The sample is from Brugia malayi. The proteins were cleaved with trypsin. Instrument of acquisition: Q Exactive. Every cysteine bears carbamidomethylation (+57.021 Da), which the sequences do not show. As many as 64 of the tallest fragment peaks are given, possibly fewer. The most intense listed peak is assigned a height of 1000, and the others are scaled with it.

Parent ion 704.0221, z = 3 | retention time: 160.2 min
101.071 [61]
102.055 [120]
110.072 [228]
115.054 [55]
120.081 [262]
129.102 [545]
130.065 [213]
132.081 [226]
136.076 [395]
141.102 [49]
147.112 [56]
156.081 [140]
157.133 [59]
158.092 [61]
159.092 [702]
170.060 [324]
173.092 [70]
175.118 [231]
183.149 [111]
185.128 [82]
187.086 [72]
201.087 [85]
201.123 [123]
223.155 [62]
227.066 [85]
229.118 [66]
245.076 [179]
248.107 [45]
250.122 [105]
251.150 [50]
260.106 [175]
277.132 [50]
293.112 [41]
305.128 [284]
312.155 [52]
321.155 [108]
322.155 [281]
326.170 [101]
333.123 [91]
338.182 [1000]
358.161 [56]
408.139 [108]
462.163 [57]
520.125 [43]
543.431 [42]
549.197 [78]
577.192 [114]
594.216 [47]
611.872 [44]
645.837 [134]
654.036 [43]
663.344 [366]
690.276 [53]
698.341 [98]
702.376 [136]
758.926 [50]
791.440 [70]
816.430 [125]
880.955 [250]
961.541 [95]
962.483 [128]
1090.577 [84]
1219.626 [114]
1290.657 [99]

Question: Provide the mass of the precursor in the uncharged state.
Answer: (m/z − 1.00728) × 3 = 2109.044 Da.

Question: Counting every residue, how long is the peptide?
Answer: Residue count: 17.

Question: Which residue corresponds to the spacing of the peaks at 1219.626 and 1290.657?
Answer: The residue mass of alanine (A) is 71.037, which matches the gap of 71.031.

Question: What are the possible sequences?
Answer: WYEDLLAEEGLKPIDYR - 99%

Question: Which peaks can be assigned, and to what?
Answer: 102.06: immonium E; 136.08: immonium Y; 157.13: int. LA-CO; 158.09: y1-NH3; 159.09: immonium W; 173.09: int. AE-CO; 175.12: y1; 185.13: int. LA; 201.09: int. AE; 201.12: int. DL-CO; 227.07: int. ED-H2O; 229.12: int. DL; 245.08: int. ED; 293.11: int. YE; 321.16: y2-NH3; 322.16: a2; 326.17: int. PID; 338.18: y2; 358.16: int. EDL; 408.14: int. YED; 594.22: b4; 645.84: y11++; 663.34: y5; 698.34: parent-NH3+++; 702.38: y12++; 758.93: y13++; 791.44: y6; 816.43: y14++; 880.96: y15++; 961.54: y8; 962.48: y16++; 1090.58: y9; 1219.63: y10; 1290.66: y11

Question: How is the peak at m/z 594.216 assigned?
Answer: m/z 594.216 = b4; the first 4 residues (WYED), charge 1+.